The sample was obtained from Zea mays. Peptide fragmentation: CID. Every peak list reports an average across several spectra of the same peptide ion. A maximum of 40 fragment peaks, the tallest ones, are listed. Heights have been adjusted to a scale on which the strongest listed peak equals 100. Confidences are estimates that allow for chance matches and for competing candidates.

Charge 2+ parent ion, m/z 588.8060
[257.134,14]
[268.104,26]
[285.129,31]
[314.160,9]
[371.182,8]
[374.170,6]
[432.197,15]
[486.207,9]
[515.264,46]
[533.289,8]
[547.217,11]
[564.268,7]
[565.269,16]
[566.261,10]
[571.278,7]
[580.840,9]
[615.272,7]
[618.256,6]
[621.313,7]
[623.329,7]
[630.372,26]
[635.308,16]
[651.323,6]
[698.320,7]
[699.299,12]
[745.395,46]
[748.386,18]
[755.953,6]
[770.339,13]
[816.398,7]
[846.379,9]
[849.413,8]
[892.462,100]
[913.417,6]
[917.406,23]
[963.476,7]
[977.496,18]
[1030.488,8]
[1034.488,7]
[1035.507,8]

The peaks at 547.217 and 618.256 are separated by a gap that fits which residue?
Gap 71.039: alanine (A), residue mass 71.037.

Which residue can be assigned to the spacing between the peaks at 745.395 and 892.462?
Between the peaks lies a gap of 147.067, matching phenylalanine (F), for which the residue mass is 147.068.

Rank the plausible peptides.
FHFN(+0.98)ALDALK 99%

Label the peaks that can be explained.
  892.46 y8
  745.40 y7
  515.26 y9 2+
  285.13 b2
  630.37 y6
  917.41 b8
  432.20 b3
  257.13 a2
  547.22 b4
  1030.49 b9
  371.18 internal ALDA
  618.26 b5

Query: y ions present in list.
y6, y7, y8 and y9.

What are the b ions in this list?
b2, b3, b4, b5, b8 and b9.

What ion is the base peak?
m/z 892.462: y8, the last 8 residues (FNALDALK), charge 1+.